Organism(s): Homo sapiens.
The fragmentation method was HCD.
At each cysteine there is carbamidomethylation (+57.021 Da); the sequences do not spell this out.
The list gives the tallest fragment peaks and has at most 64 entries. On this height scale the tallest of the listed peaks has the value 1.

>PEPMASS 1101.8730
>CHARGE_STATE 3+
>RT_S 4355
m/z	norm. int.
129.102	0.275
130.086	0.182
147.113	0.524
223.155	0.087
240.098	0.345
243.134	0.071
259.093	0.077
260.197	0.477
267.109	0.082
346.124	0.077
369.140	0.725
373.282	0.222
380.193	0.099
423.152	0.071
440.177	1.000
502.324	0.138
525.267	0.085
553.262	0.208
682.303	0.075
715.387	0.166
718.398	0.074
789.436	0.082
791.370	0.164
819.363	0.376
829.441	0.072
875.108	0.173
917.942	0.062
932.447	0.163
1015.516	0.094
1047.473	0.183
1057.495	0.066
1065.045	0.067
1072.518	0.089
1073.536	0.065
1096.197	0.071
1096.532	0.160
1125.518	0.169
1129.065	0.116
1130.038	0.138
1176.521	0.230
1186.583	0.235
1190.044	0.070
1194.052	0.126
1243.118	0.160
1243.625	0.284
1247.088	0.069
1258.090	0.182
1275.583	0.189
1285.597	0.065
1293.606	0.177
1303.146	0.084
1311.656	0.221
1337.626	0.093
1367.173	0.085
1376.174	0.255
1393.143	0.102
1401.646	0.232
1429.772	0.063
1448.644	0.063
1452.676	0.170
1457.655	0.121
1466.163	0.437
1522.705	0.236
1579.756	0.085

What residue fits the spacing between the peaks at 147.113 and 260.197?
A gap of 113.084 fits leucine or isoleucine (L/I), residue mass 113.084.

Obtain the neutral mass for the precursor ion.
The expression (m/z − 1.00728) × 3 evaluates to 3302.597 Da.

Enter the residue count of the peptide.
Residue count: 28.

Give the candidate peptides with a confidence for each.
1) (pyro)-QQEAIEHIDEVQNEIDRLNEQASEEILK (0.99)

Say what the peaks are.
129.102 (y1-H2O) | 130.086 (y1-NH3) | 147.113 (y1) | 240.098 (b2) | 243.134 (internal IE) | 259.093 (internal EE) | 260.197 (y2) | 267.109 (internal EH) | 346.124 (internal SEE) | 369.140 (b3) | 373.282 (y3) | 380.193 (internal IEH) | 423.152 (b4-NH3) | 440.177 (b4) | 502.324 (y4) | 525.267 (a5) | 553.262 (b5) | 682.303 (b6) | 715.387 (y12²⁺) | 718.398 (y6) | 789.436 (y7) | 791.370 (a7) | 819.363 (b7) | 829.441 (y14²⁺) | 932.447 (b8) | 1047.473 (b9) | 1072.518 (b18²⁺) | 1096.197 (p-NH3³⁺) | 1096.532 (p-NH3³⁺+i) | 1129.065 (y19²⁺) | 1176.521 (b10) | 1186.583 (y20²⁺) | 1194.052 (b20²⁺) | 1243.118 (y21²⁺) | 1243.625 (y21²⁺+i) | 1258.090 (b21²⁺) | 1275.583 (b11) | 1293.606 (b22²⁺) | 1303.146 (y22-NH3²⁺) | 1311.656 (y22²⁺) | 1367.173 (y23-H2O²⁺) | 1376.174 (y23²⁺) | 1393.143 (b24-NH3²⁺) | 1401.646 (b24²⁺) | 1429.772 (y12) | 1457.655 (b25-NH3²⁺) | 1466.163 (b25²⁺) | 1522.705 (b26²⁺)